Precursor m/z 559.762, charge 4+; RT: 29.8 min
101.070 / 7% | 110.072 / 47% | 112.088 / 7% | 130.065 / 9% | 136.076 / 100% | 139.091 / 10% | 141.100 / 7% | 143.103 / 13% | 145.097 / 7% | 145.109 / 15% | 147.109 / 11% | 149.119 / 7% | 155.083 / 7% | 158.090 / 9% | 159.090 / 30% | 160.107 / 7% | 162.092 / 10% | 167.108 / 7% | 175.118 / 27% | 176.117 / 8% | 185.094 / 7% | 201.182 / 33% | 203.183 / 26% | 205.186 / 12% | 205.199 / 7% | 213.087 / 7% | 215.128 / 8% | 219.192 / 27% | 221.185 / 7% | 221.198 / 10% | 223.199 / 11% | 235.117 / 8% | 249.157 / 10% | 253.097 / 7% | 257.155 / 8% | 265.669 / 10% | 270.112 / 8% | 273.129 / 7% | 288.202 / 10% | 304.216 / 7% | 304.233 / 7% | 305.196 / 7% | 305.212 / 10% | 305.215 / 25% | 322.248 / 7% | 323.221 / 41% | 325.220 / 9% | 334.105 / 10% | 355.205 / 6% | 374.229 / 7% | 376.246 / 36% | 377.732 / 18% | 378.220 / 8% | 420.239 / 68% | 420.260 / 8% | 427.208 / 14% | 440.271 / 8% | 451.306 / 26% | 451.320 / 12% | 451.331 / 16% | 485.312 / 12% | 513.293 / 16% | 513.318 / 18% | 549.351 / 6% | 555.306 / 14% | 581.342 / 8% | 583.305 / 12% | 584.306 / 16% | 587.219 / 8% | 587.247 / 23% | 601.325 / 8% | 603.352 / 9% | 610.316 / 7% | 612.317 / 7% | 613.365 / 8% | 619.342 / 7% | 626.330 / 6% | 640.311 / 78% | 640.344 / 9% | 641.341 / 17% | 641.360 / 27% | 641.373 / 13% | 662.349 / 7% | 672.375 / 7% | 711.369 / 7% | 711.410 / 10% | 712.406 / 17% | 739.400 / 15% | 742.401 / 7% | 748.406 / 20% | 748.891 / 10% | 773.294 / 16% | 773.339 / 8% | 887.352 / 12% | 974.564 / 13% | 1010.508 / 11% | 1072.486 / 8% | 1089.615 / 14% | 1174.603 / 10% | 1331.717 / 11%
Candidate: [+304.2054]-AHQLVM[+15.9949]EGYNWC[+57.0215]HDR (very high)
Mods: an iTRAQ 8-plex tag on the N-terminus, oxidation on M6 and carbamidomethylation on C12; Chemical formula: C89[13C]7H142N29[15N]O28S2; Theoretical neutral mass: 2235.0256 Da; Intensity explained: 29%; Cleavages seen: 8 of 14; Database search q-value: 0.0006; Observed mass: 2235.019 Da
Marked peaks:
ion	m/z
y1	175.118
y3	427.208
y4	587.247
y6	887.352
b1	376.246
b2	513.318
b2^2	257.155
b3	641.373
b4^2	377.732
y1-17	158.090
a2	485.312
a3	613.365
Q immonium	101.070
H immonium	110.072
R-17 immonium	112.088
Y immonium	136.076
W immonium	159.090
whole tag	305.215

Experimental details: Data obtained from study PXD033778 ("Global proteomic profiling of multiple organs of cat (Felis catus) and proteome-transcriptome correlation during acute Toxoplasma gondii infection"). The biological material was derived from Felis catus. Recorded for this sample: time: 7 days post-infection. Proteolysis was carried out with trypsin. Instrument used: TripleTOF 5600.